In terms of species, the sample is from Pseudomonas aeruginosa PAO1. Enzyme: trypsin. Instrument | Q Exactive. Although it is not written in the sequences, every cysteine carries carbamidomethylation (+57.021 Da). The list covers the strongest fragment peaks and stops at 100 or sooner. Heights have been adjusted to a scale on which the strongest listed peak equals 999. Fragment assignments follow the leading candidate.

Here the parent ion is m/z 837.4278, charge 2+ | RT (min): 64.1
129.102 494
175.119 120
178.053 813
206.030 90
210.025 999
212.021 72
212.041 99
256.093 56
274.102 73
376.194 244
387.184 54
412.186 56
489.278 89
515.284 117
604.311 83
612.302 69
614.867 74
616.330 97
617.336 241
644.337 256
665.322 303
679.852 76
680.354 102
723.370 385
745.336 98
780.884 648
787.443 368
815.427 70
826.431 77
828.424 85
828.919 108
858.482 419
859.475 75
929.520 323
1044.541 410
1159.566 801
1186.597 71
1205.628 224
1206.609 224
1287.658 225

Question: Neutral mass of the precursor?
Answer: The m/z less the proton mass (1.00728), all multiplied by 2, is 1672.841 Da.

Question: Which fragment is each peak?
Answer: y1 +R 175.119 | y3 +SN 376.194 | y4 +I 489.278 | y5 +Q 617.336 | y7 +GL 787.443 | y8 +A 858.482 | y9 +A 929.520 | y10 +D 1044.541 | y11 +D 1159.566 | y12 +K 1287.658 | y12(2+) 644.337 | y13(2+) +A 679.852 | y14(2+) +S 723.370 | y15(2+) +N[Deamidated] 780.884 | b4 387.184 | b5 +K 515.284 | b7 +DD 745.336 | b6-H2O 612.302 | precursor-H2O(2+) 828.424 | precursor-NH3(2+) 828.919 | N[Deamidated]SA-H2O internal 256.093 | N[Deamidated]SA internal 274.102 | y13(2+) M+1 680.354

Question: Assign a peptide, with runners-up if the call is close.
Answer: IN[Deamidated]SAKDDAAGLQISNR
Certainty: almost certain

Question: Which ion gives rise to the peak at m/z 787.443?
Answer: The peak at m/z 787.443 is the ion y7, which here means the last 7 residues (GLQISNR), charge 1+.

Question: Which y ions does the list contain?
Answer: y1, y3, y4, y5, y7, y8, y9, y10, y11, y12, y13, y14 and y15.

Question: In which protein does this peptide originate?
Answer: B-type flagellin (fliC, P72151), residues 38 to 53.

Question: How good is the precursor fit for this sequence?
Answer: The error is +1.8 ppm, given a calculated m/z of 837.4263.